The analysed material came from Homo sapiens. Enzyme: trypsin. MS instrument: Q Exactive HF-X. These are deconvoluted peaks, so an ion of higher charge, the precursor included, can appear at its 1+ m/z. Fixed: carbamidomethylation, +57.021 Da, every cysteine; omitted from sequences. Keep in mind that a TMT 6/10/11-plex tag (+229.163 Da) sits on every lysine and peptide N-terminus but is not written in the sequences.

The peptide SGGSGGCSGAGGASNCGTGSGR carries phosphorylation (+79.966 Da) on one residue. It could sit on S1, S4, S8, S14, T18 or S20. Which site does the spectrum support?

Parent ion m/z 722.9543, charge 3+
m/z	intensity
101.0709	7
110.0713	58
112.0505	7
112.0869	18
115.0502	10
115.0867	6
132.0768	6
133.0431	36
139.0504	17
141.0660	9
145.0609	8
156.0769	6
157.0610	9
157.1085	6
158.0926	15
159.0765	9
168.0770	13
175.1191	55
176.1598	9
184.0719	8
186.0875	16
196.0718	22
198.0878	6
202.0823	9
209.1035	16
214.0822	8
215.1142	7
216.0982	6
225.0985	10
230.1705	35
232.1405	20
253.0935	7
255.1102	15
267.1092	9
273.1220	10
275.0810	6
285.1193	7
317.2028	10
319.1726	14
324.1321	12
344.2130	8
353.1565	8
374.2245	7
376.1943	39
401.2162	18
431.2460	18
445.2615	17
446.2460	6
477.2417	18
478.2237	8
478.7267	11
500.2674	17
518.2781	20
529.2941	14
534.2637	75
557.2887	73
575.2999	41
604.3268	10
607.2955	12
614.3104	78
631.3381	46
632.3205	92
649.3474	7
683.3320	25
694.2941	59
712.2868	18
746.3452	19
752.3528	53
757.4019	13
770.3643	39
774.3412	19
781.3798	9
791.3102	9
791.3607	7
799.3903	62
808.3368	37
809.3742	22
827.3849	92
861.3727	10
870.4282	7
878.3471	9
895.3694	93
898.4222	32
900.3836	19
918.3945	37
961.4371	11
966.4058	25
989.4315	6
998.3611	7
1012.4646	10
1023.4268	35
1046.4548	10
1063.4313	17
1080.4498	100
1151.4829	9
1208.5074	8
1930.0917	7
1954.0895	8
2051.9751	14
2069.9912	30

Assigned site S8: SGGSGGCS(+79.97)GAGGASNCGTGSGR. When tested against b_4 at 518.2781, b_5 at 575.2999 and b_6 at 632.3205, the placement at S8 holds and the placement at S4 does not. y_9 at 895.3694, y_11 at 1023.4268 and y_12 at 1080.4498: consistent with S8, not with S14. Localization to S8 is in line with b_4 at 518.2781, b_5 at 575.2999 and b_6 at 632.3205; localization to S1 is not.

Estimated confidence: 0.95
Peak assignments: y_1 = 175.1191, y_2 = 232.1405, y_3 = 319.1726, y_4 = 376.1943, y_5 = 477.2417, y_6 = 534.2637, y_7 = 694.2941, y_8 = 808.3368, y_9 = 895.3694, y_10 = 966.4058, y_11 = 1023.4268, y_12 = 1080.4498, y_13 = 1151.4829, y_14 = 1208.5074, b_1 = 317.2028, b_2 = 374.2245, b_3 = 431.2460, b_4 = 518.2781, b_5 = 575.2999, b_6 = 632.3205, y_1-H2O = 157.1085, y_1-NH3 = 158.0926, y_2-NH3 = 215.1142, y_8-NH3 = 791.3102, y_9-NH3 = 878.3471, y_12-NH3 = 1063.4313, b_4-H2O = 500.2674, b_5-H2O = 557.2887, b_6-H2O = 614.3104, b_7-H2O = 774.3412, b_8-H3PO4 = 861.3727, b_9-H3PO4 = 918.3945, b_9-H2O = 998.3611, b_10-H3PO4 = 989.4315, b_11-H3PO4 = 1046.4548, a_6 = 604.3268, int. GG = 115.0502, int. AS-H2O = 141.0660, int. GS = 145.0609, int. AS = 159.0765, int. SN-H2O = 184.0719, int. GAG = 186.0875, int. GAS-H2O = 198.0878, int. SN = 202.0823, int. GAS = 216.0982, int. ASN-H2O = 255.1102, int. ASN = 273.1220, int. NC = 275.0810, Imm-R-NH3 = 112.0869, Imm-C(cam) = 133.0431, tag ion = 230.1705